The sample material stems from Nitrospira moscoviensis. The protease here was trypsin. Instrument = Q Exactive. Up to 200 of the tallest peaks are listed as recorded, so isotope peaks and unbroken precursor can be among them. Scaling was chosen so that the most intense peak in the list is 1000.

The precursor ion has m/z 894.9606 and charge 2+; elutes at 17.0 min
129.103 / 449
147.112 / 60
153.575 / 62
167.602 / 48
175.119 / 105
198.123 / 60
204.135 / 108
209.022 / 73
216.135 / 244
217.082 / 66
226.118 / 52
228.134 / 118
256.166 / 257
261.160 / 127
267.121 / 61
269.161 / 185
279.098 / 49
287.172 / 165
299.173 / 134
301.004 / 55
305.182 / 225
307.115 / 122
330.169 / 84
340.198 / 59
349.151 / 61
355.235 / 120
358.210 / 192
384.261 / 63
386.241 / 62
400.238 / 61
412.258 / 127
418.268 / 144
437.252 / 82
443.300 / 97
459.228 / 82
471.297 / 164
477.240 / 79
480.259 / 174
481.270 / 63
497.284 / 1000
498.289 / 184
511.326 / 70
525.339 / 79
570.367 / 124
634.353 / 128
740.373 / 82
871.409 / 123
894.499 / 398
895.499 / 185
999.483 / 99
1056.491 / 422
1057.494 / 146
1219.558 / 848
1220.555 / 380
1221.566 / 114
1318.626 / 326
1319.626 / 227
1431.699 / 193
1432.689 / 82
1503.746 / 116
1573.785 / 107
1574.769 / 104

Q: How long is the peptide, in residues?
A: 17 amino acid residues.

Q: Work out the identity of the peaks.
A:
- y1, 175.119
- y4, 400.238
- y5, 497.284
- y7, 740.373
- y8, 871.409
- y9, 999.483
- y10, 1056.491
- y11, 1219.558
- y12, 1318.626
- y13, 1431.699
- y15, 1573.785
- b2, 216.135
- b3, 287.172
- b4, 358.210
- b5, 471.297
- b6, 570.367
- y5-NH3, 480.259
- b2-H2O, 198.123
- b3-H2O, 269.161
- b4-H2O, 340.198
- a5, 443.300
- internal PGA, 226.118
- internal AAL, 256.166
- internal YGQ, 349.151
- internal AALV, 355.235
- internal KAAL, 384.261
- y5 13C, 498.289
- y10 13C, 1057.494
- y11 13C, 1220.555
- y11 13C2, 1221.566
- y12 13C, 1319.626

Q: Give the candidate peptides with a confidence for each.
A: SKAALVYGQMNEPPGAR, high

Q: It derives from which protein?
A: ATP synthase subunit beta (atpD, A0A0K2G7Z8), residues 216 to 232.

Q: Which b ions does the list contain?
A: b2, b3, b4, b5 and b6.

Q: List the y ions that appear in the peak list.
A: y1, y4, y5, y7, y8, y9, y10, y11, y12, y13 and y15.

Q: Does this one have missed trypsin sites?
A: 1, after K2.